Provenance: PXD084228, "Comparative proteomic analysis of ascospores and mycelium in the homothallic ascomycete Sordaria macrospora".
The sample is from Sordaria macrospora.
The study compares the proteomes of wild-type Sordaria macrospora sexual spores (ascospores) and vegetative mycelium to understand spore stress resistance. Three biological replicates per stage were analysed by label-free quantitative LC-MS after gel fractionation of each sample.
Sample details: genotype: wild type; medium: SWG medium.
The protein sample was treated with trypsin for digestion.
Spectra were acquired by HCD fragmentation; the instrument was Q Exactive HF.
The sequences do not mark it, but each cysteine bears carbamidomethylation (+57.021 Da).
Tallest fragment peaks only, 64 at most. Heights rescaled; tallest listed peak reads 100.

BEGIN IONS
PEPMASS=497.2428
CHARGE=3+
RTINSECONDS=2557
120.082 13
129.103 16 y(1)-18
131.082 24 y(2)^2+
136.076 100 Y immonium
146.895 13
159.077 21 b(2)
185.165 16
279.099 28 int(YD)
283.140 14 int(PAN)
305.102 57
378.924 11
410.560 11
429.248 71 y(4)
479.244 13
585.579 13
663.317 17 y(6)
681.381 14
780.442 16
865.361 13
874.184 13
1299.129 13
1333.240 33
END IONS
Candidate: SAYDYLLSM[+15.9949]PANK via the M+1 peak (confidence 80%); other (confidence 20%)
Precursor neutral mass: 1488.707 Da (M+1 peak)